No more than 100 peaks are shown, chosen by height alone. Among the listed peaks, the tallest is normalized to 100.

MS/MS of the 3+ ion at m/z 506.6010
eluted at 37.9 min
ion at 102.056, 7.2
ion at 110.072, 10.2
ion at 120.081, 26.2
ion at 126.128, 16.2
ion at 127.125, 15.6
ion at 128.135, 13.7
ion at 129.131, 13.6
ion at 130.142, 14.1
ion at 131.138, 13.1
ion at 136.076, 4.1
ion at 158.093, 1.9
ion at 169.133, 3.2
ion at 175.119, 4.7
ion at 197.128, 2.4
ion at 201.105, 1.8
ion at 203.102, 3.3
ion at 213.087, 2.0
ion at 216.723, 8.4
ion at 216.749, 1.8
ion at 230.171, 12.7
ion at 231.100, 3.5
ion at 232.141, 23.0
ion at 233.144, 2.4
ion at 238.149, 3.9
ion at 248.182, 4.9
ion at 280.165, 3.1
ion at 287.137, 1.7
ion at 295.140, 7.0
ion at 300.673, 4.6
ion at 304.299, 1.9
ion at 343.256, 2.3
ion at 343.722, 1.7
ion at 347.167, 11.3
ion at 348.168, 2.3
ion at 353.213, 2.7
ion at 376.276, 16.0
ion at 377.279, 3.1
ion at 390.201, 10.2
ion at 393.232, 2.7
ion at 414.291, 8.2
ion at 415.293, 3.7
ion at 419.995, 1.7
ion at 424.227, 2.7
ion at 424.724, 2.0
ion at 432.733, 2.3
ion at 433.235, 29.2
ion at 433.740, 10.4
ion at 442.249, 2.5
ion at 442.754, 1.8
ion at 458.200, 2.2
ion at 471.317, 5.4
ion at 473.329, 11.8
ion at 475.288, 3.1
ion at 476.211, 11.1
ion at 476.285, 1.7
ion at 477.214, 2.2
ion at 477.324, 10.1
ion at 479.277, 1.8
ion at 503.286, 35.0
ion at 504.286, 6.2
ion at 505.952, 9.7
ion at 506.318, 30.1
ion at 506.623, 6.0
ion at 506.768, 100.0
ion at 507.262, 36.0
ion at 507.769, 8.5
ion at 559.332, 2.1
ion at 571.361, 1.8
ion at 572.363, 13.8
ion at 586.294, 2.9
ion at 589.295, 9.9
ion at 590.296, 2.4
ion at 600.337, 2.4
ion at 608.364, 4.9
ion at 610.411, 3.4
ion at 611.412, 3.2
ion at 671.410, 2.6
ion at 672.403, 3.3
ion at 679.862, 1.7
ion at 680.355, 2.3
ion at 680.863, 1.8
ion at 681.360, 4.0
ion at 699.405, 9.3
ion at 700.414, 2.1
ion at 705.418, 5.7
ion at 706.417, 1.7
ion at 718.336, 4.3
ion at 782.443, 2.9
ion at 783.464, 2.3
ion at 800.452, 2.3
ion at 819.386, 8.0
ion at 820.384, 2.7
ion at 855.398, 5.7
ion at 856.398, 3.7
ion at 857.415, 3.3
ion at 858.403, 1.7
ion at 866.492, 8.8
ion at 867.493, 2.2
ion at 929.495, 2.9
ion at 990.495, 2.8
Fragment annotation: 102.056 immonium E | 126.128 reporter ion | 127.125 reporter ion | 128.135 reporter ion | 129.131 reporter ion | 130.142 reporter ion | 131.138 reporter ion | 158.093 y1-NH3 | 175.119 y1 | 230.171 tag ion | 232.141 y2 | 233.144 y2 M+1 | 347.167 y3 | 348.168 y3 M+1 | 390.201 b1 | 458.200 y4-H2O | 475.288 a2 | 476.211 y4 | 477.214 y4 M+1 | 503.286 b2 | 504.286 b2 M+1 | 589.295 y5 | 590.296 y5 M+1 | 600.337 b3 | 671.410 a4 | 699.405 b4 | 700.414 b4 M+1 | 718.336 y6 | 782.443 b5-H2O | 800.452 b5 | 819.386 y7 | 820.384 y7 M+1 | 929.495 b6
Best hit: (+229.16)-C(+57.02)LPVTELEN(+0.98)GR
Probability correct: 0.99
PTMs: a TMT 6/10/11-plex tag on the N-terminus, carbamidomethylation on C1 and deamidation on N9 | Elemental formula: C61[13C]4H109N16[15N]O22S | Calculated mass: 1516.7758 Da | Error: +3.5 ppm | Matched intensity: 36% | Bonds covered: 10 of 10 | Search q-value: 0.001 | Protein: Complement factor H (Cfh, Q91YB6) | Neutral mass: 1516.781 Da | Residues whose order the peaks leave open: none

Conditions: Sample: Rattus norvegicus. The sample: material: adenohypophysis; multiplexed conditions: negative control and GnRH (gonadorelin) treated. Enzyme: trypsin. Instrument used: Q Exactive HF. Fragmentation used: HCD.